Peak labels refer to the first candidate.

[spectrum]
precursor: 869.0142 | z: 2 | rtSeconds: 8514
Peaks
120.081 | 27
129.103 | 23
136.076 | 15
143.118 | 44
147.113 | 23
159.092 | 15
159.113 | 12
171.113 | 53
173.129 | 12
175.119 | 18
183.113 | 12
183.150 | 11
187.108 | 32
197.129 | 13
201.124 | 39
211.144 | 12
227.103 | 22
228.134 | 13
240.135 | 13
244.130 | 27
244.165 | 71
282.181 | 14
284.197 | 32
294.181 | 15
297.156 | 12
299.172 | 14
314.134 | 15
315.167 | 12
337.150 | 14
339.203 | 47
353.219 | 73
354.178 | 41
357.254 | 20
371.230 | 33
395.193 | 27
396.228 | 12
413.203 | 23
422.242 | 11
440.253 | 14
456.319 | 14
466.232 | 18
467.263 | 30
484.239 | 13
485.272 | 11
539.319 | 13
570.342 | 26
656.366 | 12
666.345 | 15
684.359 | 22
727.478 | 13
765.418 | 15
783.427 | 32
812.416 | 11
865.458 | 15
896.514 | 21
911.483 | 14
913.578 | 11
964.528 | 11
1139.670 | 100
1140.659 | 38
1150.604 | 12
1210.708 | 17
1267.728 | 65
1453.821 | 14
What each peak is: {"147.113": "y1", "244.165": "y2", "357.254": "y3", "456.319": "y4", "727.478": "y7", "913.578": "y9", "1139.670": "y11", "570.342": "y11++", "1210.708": "y12", "1267.728": "y13", "1453.821": "y15", "171.113": "b2", "284.197": "b3", "371.230": "b4", "911.483": "b10", "129.103": "y1-H2O", "353.219": "b4-H2O", "1150.604": "b13-H2O", "143.118": "a2", "159.113": "int SV-CO", "173.129": "int IS-CO", "183.113": "int IS-H2O", "183.150": "int LP-CO", "187.108": "int SV", "201.124": "int IS", "211.144": "int LP", "227.103": "int PE", "228.134": "int VGA", "244.130": "int SVG", "314.134": "int PES", "315.167": "int SVGA", "413.203": "int PESV"}
First choice: GIISVGAPESVTGLVLPK, probability 0.99
PTMs: none
Calculated monoisotopic mass: 1736.0084 Da
Precursor mass error: +3.1 ppm
Bond coverage: 13 of 17
Protein's organism: Caenorhabditis elegans
Measured neutral mass: 1736.014 Da
Stretches of unproven order: G1-I2, P8-E9, T12-L14

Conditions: Organisms in this study: Caenorhabditis elegans and Homo sapiens. The proteins had been digested by trypsin. Instrument used: Q Exactive HF. Fragmentation used: HCD.